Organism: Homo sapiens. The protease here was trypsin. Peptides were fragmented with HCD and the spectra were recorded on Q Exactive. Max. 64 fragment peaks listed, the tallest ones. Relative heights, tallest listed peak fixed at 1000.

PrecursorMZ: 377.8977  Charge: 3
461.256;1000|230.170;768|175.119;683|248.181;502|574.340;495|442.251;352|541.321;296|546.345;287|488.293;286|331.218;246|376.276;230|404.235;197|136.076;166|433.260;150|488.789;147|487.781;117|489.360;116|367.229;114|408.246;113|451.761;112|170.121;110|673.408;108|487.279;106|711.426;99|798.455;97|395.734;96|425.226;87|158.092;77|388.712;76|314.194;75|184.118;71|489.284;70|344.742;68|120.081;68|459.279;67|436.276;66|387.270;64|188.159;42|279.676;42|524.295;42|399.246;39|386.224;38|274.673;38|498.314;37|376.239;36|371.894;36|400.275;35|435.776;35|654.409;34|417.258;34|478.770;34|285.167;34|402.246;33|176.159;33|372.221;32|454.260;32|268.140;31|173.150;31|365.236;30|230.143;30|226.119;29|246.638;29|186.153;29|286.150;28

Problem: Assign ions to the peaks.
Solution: 461.256: b3; 230.170: tag ion; 175.119: y1; 574.340: b4; 442.251: y3-NH3; 541.321: y4-NH3; 546.345: a4; 331.218: y2; 404.235: b2; 433.260: a3; 408.246: y7++; 673.408: b5; 711.426: y6-NH3; 798.455: y7-NH3; 158.092: y1-NH3; 314.194: y2-NH3; 459.279: y3; 279.676: y4++; 386.224: b2-H2O; 376.239: a2; 371.894: parent-H2O+++; 654.409: y5-NH3; 285.167: int QR; 372.221: parent-NH3+++; 230.143: y3++

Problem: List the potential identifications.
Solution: (+229.16)-SSGLVQRR - high